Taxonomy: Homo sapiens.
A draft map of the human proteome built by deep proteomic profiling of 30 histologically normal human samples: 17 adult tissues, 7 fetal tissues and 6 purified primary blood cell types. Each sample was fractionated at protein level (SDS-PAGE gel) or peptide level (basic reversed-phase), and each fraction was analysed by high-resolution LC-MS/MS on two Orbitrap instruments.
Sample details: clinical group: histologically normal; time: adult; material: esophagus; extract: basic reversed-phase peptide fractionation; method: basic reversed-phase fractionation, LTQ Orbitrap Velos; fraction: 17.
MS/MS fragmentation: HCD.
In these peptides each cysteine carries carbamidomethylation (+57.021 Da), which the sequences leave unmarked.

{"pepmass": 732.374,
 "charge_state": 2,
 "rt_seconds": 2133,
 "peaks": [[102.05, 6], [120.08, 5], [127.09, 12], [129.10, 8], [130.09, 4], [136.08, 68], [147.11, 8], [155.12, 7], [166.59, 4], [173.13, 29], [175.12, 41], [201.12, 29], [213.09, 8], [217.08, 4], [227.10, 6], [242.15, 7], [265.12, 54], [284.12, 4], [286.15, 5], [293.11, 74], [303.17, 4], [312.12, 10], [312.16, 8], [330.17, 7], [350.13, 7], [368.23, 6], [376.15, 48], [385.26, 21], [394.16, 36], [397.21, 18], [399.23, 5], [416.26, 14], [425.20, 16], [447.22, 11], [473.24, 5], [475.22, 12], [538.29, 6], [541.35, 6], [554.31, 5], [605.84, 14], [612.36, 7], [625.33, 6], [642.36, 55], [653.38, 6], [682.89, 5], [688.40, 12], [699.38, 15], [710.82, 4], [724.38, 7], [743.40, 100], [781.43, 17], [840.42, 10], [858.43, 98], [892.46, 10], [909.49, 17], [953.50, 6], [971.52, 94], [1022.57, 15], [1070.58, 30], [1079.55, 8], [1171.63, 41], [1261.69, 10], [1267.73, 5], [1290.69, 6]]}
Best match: YETVLDTPEIQR
Probability: 99%
Theoretical neutral mass: 1462.7304 Da; Explained intensity: 73%; Backbone bonds with an ion: 9 of 11; Source protein: Nebulin (NEB, P20929); Organism: Homo sapiens
Peak assignments:
- 102.05: imm. E
- 136.08: imm. Y
- 173.13: int(TV-CO)
- 175.12: y1
- 201.12: int(TV)
- 217.08: int(DT)
- 227.10: int(PE)
- 242.15: int(IQ)
- 265.12: a2
- 286.15: y2-NH3
- 293.11: b2
- 303.17: y2
- 312.16: int(ETV-H2O)
- 330.17: int(ETV)
- 376.15: b3-H2O
- 394.16: b3
- 399.23: y3-NH3
- 416.26: y3
- 475.22: b4-H2O
- 625.33: y5-NH3
- 642.36: y5
- 743.40: y6
- 840.42: y7-H2O
- 858.43: y7
- 953.50: y8-H2O
- 971.52: y8
- 1070.58: y9
- 1171.63: y10